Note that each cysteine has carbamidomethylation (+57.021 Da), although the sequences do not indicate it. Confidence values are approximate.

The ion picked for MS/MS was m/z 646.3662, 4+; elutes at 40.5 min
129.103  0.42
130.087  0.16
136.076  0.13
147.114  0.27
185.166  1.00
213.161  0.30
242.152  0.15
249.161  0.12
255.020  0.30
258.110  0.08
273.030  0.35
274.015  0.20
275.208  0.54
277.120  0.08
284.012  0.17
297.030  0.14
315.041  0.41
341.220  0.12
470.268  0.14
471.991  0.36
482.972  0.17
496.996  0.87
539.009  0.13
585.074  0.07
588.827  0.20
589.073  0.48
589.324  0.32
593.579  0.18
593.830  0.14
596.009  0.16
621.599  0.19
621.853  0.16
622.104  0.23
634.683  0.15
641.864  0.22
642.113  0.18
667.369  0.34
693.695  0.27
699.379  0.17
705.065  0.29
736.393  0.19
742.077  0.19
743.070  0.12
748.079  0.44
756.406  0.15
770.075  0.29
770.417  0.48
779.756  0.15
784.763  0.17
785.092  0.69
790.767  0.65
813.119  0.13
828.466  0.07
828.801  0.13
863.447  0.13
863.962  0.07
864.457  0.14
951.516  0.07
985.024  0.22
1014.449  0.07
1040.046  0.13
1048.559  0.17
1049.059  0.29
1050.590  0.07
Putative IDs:
#1 VIQEIVDKSGVVRVRVEGDNDKK (confidence 90%)
Calculated mass: 2581.4188 Da
Share of listed intensity explained: 45%
Backbone bonds with an ion: 8 of 22
Protein: RNA-binding protein FXR2 (FXR2, P51116)
Residues: 313-335
Order taken from the database: V6-D7, K8-D21
Ion assignments: 129.103 = y(1)-H2O | 130.087 = y(1)-NH3 | 147.114 = y(1) | 185.166 = a(2) | 213.161 = b(2) | 275.208 = y(2) | 341.220 = b(3) | 470.268 = b(4) | 596.009 = y(16)+++ | 621.599 = y(22)++++ | 621.853 = y(22)++++ iso1 | 622.104 = y(22)++++ iso2 | 641.864 = precursor-H2O++++ | 642.113 = precursor-NH3++++ | 667.369 = y(18)+++ | 699.379 = y(12)-NH3++ | 705.065 = y(19)+++ | 748.079 = y(20)+++ | 770.075 = b(21)+++ | 770.417 = b(21)+++ iso1 | 790.767 = y(21)+++ | 828.466 = y(22)+++ | 828.801 = y(22)+++ iso1

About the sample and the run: Organism(s): Homo sapiens. The proteins were cleaved with trypsin. Tandem mass spectra were obtained by HCD.